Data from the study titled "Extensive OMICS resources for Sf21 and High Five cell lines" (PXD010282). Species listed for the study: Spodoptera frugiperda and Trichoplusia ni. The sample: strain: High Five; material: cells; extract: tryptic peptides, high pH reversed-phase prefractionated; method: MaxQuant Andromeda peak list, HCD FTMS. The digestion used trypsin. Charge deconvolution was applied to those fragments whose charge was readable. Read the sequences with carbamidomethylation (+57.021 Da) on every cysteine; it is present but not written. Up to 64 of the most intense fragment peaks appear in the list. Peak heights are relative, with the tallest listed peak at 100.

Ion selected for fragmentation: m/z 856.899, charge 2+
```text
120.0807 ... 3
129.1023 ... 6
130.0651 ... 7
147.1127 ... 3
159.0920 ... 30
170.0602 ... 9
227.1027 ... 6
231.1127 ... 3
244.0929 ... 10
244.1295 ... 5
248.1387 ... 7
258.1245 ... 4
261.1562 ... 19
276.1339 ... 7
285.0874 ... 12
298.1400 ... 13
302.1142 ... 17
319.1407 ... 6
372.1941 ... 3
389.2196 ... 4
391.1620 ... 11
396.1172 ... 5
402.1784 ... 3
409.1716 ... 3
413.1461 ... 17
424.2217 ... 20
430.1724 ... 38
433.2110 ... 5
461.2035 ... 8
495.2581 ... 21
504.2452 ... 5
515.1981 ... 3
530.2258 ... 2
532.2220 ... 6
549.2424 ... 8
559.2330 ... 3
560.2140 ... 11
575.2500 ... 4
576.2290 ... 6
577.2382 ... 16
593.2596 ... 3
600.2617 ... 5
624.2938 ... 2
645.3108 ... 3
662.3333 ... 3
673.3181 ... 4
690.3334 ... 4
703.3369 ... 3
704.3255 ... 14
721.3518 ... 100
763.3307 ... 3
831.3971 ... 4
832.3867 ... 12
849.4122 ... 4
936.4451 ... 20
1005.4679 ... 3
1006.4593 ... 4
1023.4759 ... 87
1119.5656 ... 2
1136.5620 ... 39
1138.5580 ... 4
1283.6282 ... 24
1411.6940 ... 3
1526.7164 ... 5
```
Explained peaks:
y1+	147.1127
y2+	261.1562
y3+	424.2217
y4+	495.2581
y5+	624.2938
y6+	721.3518
y7+	849.4122
y8+	936.4451
y9+	1023.4759
y10+	1136.5620
y11+	1283.6282
y12+	1411.6940
y13+	1526.7164
b2+	302.1142
b3+	430.1724
b4+	577.2382
b5+	690.3334
y1-H2O+	129.1023
y2-NH3+	244.1295
y6-H2O+	703.3369
y6-NH3+	704.3255
y7-H2O+	831.3971
y7-NH3+	832.3867
y9-H2O+	1005.4679
y9-NH3+	1006.4593
b3-NH3+	413.1461
b4-H2O+	559.2330
b4-NH3+	560.2140
a3+	402.1784
a5+	662.3333
internal PE	227.1027
internal DQ	244.0929
internal QF-CO	248.1387
internal QF	276.1339
internal PEA	298.1400
internal QFI	389.2196
internal DQF	391.1620
internal PEAY	461.2035
internal DQFI	504.2452
internal PEAYN	575.2500
imm(F)	120.0807
imm(W)	159.0920
Shortlist:
1. WDQFISSQPEAYNK (very high, 99%)
Mods: none
Theoretical neutral mass: 1711.7842 Da
Cleavages seen: 13 of 13
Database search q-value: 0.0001
Source protein: Thiamin pyrophosphokinase 1 isoform X1 (LOC113500607, A0A7E5WAN9)
Taxon: Trichoplusia ni